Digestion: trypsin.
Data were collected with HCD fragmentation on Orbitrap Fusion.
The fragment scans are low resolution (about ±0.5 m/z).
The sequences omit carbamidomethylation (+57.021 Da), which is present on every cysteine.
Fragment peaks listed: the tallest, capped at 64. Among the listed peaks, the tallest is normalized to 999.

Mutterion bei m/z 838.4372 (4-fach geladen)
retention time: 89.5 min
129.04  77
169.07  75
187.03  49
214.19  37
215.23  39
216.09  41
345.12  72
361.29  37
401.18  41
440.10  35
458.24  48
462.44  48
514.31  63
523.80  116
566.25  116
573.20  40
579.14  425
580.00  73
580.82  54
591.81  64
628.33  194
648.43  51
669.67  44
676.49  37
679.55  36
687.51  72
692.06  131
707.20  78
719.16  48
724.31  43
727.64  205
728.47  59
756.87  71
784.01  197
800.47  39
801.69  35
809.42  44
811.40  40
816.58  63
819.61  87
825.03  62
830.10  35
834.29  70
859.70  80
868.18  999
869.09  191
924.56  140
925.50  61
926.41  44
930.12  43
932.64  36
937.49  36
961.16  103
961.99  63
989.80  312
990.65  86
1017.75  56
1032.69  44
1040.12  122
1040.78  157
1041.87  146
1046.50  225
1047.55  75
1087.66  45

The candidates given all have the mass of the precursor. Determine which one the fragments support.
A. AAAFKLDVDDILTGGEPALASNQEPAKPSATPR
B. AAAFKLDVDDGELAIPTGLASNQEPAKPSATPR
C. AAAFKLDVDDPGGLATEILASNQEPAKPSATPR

A fits best. Matches (b and y ions) = 24 for A, 17 for B and 17 for C.

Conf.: confident
Peak labels:
mz,ion
628.33,y6
924.56,y9
692.06,y13++
727.64,y14++
784.01,y15++
819.61,y16++
868.18,y17++
579.14,y17+++
932.64,y18++
961.16,y19++
989.80,y20++
1040.12,y21++
214.19,b3
361.29,b4
816.58,b8
1046.50,b10
523.80,b10++
925.50,y9 isotope
1047.55,b10 isotope